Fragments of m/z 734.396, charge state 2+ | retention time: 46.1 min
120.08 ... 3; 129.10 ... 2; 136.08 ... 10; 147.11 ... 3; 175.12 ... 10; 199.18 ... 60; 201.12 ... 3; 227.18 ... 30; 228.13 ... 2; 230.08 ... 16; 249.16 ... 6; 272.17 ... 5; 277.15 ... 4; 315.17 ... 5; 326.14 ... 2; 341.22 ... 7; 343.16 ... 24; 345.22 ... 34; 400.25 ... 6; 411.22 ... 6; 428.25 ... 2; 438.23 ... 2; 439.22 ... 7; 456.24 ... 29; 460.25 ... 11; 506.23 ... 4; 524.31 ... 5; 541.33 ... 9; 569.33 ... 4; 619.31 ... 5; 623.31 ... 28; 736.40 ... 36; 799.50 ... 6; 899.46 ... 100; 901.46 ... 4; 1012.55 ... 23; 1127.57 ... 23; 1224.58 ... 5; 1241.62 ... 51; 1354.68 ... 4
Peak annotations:
136.08	Imm-Y
175.12	y1
199.18	a2
227.18	b2
228.13	internal LN
230.08	internal ND
249.16	internal IY-CO
277.15	internal IY
341.22	b3
343.16	internal LND
345.22	y3
428.25	a4
438.23	b4-H2O
439.22	b4-NH3
456.24	b4
460.25	y4
506.23	internal NDIY
541.33	a5
569.33	b5
623.31	y5
736.40	y6
899.46	y7
1012.55	y8
1127.57	y9
1241.62	y10
Candidate sequences:
1. LLNDIYLYDGLR 99%
Mods: none; Molecular formula: C68H106N16O20; Share of listed intensity explained: 89%; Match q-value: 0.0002; Stretches of unproven order: G10-L11

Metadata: Sample conditions: material: salivary glands (mature females); extract: soluble protein, trypsin digest. Protein cleavage by trypsin. Instrument used: Q Exactive Plus.